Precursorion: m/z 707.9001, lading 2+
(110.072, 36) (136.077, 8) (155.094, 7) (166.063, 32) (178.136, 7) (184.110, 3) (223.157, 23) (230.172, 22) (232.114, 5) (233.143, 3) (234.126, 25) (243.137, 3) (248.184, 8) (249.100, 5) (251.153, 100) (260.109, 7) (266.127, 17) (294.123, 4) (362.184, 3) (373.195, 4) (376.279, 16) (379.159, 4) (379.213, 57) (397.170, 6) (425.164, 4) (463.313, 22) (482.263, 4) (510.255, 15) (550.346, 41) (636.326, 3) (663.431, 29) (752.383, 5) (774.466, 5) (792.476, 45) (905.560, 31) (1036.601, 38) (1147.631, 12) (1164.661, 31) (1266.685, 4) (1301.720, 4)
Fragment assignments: 376.28: y1, 463.31: y2, 550.35: y3, 663.43: y4, 792.48: y5, 905.56: y6, 1036.60: y7, 1164.66: y8, 1301.72: y9, 251.15: b2, 379.21: b3, 510.26: b4, 752.38: b6, 774.47: y5-H2O, 1147.63: y8-NH3, 233.14: b2-H2O, 362.18: b3-NH3, 223.16: a2, 482.26: a4, 232.11: int(QM-CO), 243.14: int(IE), 260.11: int(QM), 266.13: int(HQ), 373.20: int(QMI), 397.17: int(HQM), 110.07: imm(H), 230.17: cleaved tag
Proposed peptide: LHQMIELSSK[TMT6plex] [0.99]
Mods: a TMT 6/10/11-plex tag on K10; Chemical formula: C59[13C]4H108N15[15N]O18S; Calculated monoisotopic mass: 1413.7853 Da; Intensity explained: 84%; Protein: Heat shock 70 kDa protein 12A (Hspa12a, Q8K0U4); Location: 251-260; Neutral mass: 1413.786 Da

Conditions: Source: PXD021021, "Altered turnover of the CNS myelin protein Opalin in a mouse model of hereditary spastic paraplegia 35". The sample was sourced from Mus musculus. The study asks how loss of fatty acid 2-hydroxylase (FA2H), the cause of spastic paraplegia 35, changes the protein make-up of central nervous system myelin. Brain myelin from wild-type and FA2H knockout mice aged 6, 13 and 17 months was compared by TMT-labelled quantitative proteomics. Myelin purified from brain by sucrose gradient; acetone precipitation, DTT reduction, acrylamide alkylation, trypsin digestion, TMTsixplex labelling, OFFGEL fractionation (12 fractions), StageTip desalting; Easy-nLC C18 60 min gradient, Orbitrap Velos HCD top10. Conditions of this sample: material: brain myelin; mixed conditions: wild type and FA2H knockout at 6, 13 and 17 months. enzyme=trypsin. Spectra were acquired on LTQ Orbitrap Velos. The peak lists were processed by MaxQuant, which moves fragments of known charge to their 1+ m/z.